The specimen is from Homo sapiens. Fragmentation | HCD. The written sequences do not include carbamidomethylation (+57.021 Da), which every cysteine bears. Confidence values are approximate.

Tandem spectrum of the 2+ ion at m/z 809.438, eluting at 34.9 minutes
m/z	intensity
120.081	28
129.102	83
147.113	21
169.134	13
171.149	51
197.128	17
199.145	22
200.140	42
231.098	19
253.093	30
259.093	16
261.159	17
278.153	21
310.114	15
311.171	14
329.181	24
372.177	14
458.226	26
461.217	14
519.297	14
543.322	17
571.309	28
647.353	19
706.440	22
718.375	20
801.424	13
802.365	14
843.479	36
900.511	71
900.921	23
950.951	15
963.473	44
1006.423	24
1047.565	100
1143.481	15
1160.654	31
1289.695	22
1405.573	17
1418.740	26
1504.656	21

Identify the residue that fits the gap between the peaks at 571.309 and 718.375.
A residue mass of 147.068, that of phenylalanine (F), matches the observed gap of 147.066.

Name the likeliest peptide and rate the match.
AKEEIFGPVQQIMK (99%)

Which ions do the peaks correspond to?
y9 1047.565
y1-H2O 129.102
b2 200.140
y7 843.479
y10 1160.654
imm. F 120.081
b5 571.309
y12 1418.740
b4 458.226
b3 329.181
y11 1289.695
y2 278.153
y1 147.113
b6 718.375
int. EE-CO 231.098
y5 647.353
int. IF 261.159
int. PV 197.128
int. EE 259.093
y4 519.297
int. EEI 372.177
b3-H2O 311.171
int. PV-CO 169.134

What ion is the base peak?
At m/z 1047.565 the ion is y9, which denotes the last 9 residues (FGPVQQIMK), charge 1+.

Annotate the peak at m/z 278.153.
The signal at m/z 278.153 is annotated y2: the last 2 residues (MK), charge 1+.